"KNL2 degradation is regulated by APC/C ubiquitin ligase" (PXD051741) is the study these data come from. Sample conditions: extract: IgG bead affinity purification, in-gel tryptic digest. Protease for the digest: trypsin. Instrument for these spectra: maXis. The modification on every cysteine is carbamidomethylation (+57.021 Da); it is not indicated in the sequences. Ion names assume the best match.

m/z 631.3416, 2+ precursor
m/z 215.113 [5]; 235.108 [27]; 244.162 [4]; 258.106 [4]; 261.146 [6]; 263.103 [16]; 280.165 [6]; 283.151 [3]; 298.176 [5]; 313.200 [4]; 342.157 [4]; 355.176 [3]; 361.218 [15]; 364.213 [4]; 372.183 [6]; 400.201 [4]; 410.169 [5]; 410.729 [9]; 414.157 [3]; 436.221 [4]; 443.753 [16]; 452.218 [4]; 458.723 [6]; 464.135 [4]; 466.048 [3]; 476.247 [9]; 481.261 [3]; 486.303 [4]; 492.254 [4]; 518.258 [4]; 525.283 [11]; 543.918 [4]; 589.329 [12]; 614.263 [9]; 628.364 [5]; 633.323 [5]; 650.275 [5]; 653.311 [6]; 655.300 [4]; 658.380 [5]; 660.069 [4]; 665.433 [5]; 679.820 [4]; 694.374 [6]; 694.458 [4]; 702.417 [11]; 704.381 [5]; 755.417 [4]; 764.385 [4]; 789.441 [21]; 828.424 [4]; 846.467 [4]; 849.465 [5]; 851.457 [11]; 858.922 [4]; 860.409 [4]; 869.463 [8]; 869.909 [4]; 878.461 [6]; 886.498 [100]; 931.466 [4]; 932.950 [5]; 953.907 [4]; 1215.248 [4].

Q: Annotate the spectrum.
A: 235.108 = a2 | 263.103 = b2 | 280.165 = internal IPS-H2O | 298.176 = internal IPS | 361.218 = y3 | 443.753 = y8 2+ | 476.247 = y4 | 589.329 = y5 | 702.417 = y6 | 789.441 = y7 | 869.463 = y8-NH3 | 886.498 = y8

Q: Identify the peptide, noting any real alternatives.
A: {"DFIPSILDVSR": "99%"}

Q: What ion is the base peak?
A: m/z 886.498 corresponds to y8, i.e. the last 8 residues (PSILDVSR), charge 1+.